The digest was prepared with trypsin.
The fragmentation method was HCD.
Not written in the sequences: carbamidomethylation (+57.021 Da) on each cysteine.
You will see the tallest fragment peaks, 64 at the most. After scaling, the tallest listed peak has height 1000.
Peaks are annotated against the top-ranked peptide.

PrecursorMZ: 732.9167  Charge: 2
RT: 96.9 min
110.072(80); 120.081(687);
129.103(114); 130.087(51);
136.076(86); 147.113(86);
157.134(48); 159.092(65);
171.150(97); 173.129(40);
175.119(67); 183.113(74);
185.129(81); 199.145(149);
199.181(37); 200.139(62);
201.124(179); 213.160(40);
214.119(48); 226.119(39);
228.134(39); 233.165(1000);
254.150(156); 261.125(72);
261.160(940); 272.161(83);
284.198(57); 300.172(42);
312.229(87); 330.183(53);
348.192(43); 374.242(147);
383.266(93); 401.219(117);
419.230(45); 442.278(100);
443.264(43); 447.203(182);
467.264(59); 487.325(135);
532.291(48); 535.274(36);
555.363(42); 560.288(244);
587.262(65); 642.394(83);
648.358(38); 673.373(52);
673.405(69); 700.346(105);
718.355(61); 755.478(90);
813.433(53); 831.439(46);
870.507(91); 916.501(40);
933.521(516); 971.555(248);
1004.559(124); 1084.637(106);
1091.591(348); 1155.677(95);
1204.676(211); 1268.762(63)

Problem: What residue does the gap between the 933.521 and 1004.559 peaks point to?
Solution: The peaks are 71.038 apart, matching alanine (A) with residue mass 71.037.

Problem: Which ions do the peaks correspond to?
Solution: 147.113 = y1 | 487.325 = y4 | 673.405 = y5 | 933.521 = y7 | 467.264 = y7^2+ | 1004.559 = y8 | 261.160 = b2 | 374.242 = b3 | 1091.591 = b9 | 1204.676 = b10 | 129.103 = y1-H2O | 130.087 = y1-NH3 | 916.501 = y7-NH3 | 443.264 = b4-H2O | 233.165 = a2 | 173.129 = internal IS-CO | 183.113 = internal IS-H2O | 200.139 = internal IN-CO | 201.124 = internal IS | 228.134 = internal IN | 254.150 = internal ISA-H2O | 261.125 = internal PY | 272.161 = internal ISA | 300.172 = internal WL | 330.183 = internal FIS-H2O | 348.192 = internal FIS | 419.230 = internal FISA | 447.203 = internal PYW | 560.288 = internal PYWL | 673.373 = internal PYWLI | 120.081 = imm. F | 136.076 = imm. Y | 159.092 = imm. W

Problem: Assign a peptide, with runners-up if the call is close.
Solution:
1. IFISAPYWLINK 99%

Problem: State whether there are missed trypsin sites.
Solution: No site was missed.